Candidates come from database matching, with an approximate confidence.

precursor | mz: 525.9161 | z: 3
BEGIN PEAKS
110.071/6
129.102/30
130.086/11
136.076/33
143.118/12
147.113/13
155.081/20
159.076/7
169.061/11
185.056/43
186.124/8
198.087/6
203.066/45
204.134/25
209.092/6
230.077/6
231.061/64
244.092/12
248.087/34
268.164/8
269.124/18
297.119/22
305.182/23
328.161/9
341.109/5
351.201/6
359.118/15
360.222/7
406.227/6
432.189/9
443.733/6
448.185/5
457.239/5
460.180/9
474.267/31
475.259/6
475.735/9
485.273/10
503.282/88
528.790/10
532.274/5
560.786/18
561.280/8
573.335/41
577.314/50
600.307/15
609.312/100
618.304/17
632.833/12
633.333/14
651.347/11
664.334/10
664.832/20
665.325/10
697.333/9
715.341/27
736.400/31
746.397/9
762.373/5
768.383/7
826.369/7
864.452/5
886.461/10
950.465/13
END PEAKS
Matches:
- DDQPGLGM[+15.9949]KDPTTGK [99%]
Matched intensity: 59% | From protein: ABC transporter substrate-binding protein (RAM_12015, A0A9R0NUI9) | Protein's organism: Amycolatopsis mediterranei | Neutral mass: 1574.726 Da
Peak assignments: {"147.113": "y1+", "204.134": "y2+", "305.182": "y3+", "406.227": "y4+", "503.282": "y5+", "618.304": "y6+", "746.397": "y7+", "950.465": "y9+", "475.735": "y9++", "532.274": "y10++", "560.786": "y11++", "609.312": "y12++", "231.061": "b2+", "359.118": "b3+", "129.102": "y1-H2O+", "130.086": "y1-NH3+", "186.124": "y2-H2O+", "485.273": "y5-H2O+", "600.307": "y6-H2O+", "886.461": "y9-CH4SO+", "443.733": "y9-CH4SO++", "528.790": "y11-CH4SO++", "577.314": "y12-CH4SO++", "664.334": "y13-H2O++", "664.832": "y13-NH3++", "341.109": "b3-H2O+", "203.066": "a2+", "155.081": "PG internal", "159.076": "TG internal", "268.164": "PGL internal", "448.185": "GM[+15.9949]KD internal"}
Probable co-eluting peptide: EGGAYVNNVK (2+, m/z 525.76): b3+ 244.092, y3+ 360.222, y4+ 474.267, y5+ 573.335, y6+ 736.400, y8+ 864.452

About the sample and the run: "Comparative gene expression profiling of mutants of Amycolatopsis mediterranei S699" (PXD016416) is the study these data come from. Taxon: Amycolatopsis mediterranei S699. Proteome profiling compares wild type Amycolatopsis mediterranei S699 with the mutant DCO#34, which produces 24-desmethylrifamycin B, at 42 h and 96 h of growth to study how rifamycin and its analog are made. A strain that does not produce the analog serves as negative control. Experimental condition: material: cells. Proteolysis was carried out with trypsin. The mass spectrometer used for acquisition was Q Exactive.